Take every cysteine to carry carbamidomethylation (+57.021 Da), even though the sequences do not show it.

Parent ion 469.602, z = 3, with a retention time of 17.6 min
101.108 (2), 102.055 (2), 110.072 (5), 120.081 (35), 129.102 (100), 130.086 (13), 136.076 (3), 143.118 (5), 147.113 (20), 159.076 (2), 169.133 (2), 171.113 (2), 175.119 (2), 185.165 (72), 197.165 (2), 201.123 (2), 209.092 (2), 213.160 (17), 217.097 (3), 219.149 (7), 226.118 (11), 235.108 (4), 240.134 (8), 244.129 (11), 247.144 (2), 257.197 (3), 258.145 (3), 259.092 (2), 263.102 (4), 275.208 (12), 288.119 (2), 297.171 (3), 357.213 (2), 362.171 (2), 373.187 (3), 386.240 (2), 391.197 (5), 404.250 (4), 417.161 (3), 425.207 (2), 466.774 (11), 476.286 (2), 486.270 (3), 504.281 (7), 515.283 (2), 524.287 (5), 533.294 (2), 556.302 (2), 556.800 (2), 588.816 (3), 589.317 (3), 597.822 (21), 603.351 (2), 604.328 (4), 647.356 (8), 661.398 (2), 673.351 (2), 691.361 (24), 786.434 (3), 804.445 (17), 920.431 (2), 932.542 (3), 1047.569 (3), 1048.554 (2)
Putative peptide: IVFDKISAEEKK
Reliability: 99%
Lower-ranked matches: none
Modified residues: none | Formula: C64H107N15O20 | Monoisotopic mass: 1405.7817 Da | Intensity explained: 87% | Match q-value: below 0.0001 | Protein's organism: Aliivibrio salmonicida | Observed mass: 1405.784 Da | Order not shown by the fragments: none
Matched peaks: 147.113 [y1], 275.208 [y2], 404.250 [y3], 533.294 [y4], 604.328 [y5], 691.361 [y6], 804.445 [y7], 932.542 [y8], 466.774 [y8(2+)], 1047.569 [y9], 524.287 [y9(2+)], 597.822 [y10(2+)], 647.356 [y11(2+)], 213.160 [b2], 603.351 [b5], 129.102 [y1-18], 130.086 [y1-17], 257.197 [y2-18], 386.240 [y3-18], 515.283 [y4-18], 258.145 [y4-18(2+)], 673.351 [y6-18], 588.816 [y10-18(2+)], 786.434 [b7-17], 185.165 [a2], 159.076 [SA internal], 201.123 [IS internal], 219.149 [VF-28 internal], 235.108 [FD-28 internal], 244.129 [DK internal], 247.144 [VF internal], 259.092 [EE internal], 263.102 [FD internal], 288.119 [SAE internal], 357.213 [DKI internal], 362.171 [VFD internal], 391.197 [FDK internal], 417.161 [SAEE internal], 504.281 [FDKI internal], 101.108 [K immonium], 102.055 [E immonium], 120.081 [F immonium], 589.317 [y10-18(2+) iso1]

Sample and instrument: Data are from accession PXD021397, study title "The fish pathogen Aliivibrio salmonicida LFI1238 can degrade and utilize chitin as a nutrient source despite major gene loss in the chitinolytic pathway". Sample from Aliivibrio salmonicida LFI1238. The sample: strain: LFI1238; medium: minimal medium with 1% beta-chitin as sole carbon source; time: mid-exponential phase. The protease used was trypsin. How were the spectra acquired? On Q Exactive, using HCD.